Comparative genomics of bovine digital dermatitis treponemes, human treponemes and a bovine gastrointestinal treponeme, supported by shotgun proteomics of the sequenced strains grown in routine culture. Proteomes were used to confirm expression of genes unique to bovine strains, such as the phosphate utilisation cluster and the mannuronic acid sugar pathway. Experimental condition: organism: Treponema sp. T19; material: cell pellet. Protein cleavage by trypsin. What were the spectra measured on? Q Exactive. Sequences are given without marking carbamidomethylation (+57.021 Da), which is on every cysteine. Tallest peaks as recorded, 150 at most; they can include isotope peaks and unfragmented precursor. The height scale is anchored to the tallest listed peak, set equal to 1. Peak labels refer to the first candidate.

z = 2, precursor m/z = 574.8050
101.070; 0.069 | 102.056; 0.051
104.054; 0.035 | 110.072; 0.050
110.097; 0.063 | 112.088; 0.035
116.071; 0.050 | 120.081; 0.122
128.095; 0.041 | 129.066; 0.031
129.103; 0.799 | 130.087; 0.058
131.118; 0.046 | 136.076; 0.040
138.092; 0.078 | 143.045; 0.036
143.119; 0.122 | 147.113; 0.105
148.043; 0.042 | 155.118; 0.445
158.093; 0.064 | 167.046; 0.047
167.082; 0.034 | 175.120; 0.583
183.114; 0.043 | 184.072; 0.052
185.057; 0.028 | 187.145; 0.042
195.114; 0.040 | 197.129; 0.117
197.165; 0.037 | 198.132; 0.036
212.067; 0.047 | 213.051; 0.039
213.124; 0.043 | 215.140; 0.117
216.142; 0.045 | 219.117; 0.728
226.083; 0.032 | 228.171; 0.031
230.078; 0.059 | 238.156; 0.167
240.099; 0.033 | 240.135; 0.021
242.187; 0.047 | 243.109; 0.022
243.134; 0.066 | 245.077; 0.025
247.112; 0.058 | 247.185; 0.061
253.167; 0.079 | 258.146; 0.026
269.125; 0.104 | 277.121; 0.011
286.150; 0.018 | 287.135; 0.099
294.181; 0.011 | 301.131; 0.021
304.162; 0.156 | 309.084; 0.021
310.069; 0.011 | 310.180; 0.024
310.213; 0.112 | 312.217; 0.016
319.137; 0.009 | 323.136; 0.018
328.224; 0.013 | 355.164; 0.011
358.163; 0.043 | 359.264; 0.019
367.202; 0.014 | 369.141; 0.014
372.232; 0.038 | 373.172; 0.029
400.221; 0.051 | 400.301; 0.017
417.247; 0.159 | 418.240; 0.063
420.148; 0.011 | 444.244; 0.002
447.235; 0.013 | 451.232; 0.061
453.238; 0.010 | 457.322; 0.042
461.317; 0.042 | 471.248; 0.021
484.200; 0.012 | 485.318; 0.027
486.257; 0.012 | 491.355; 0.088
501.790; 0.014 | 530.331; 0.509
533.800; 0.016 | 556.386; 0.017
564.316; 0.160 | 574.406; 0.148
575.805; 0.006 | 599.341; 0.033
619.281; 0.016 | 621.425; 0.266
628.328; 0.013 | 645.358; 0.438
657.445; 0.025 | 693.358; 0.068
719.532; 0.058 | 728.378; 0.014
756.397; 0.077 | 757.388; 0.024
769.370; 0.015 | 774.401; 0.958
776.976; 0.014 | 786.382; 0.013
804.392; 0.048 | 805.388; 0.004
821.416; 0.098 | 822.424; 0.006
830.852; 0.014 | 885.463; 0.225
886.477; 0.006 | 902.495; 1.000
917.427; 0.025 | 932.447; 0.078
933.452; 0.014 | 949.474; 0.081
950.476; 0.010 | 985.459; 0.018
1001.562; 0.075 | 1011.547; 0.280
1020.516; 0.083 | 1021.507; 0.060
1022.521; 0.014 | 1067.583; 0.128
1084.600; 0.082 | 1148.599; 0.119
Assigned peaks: 175.12 y1, 304.16 y2, 417.25 y3, 530.33 y4, 645.36 y5, 774.40 y6, 902.50 y7, 1001.56 y8, 247.11 b2, 619.28 b5, 158.09 y1-NH3, 286.15 y2-H2O, 287.14 y2-NH3, 400.22 y3-NH3, 628.33 y5-NH3, 756.40 y6-H2O, 885.46 y7-NH3, 183.11 b2-CH4SO, 219.12 a2, 1148.60 p, 215.14 internal IE-CO, 228.17 internal VK, 240.14 internal KE-H2O, 243.13 internal IE, 245.08 internal ED, 258.15 internal KE, 355.16 internal KED-H2O, 358.16 internal EDL, 373.17 internal KED, 471.25 internal EDLI, 486.26 internal KEDL, 102.06 imm E, 104.05 imm M, 112.09 imm R-NH3, 216.14 internal IE-CO M+1
Candidates, best first:
1. M(ox)VKEDLIER | 99%
PTMs: oxidation on M1
Formula: C48H85N13O17S
Monoisotopic mass: 1147.5907 Da
Share of listed intensity explained: 50%
Backbone bonds with an ion: 8 of 8
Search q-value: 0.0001
From protein: KaiC-like domain-containing protein (HMPREF9195_00760, A0AA87NS20)
Residues: 1-9
Neutral mass: 1147.595 Da
Probably mixed in: NDNNNKAQQEFIER (3+, m/z 573.94): 230.08 b2, 564.32 y4, 693.36 y5, 821.42 y6, 949.47 y7, 1020.52 y8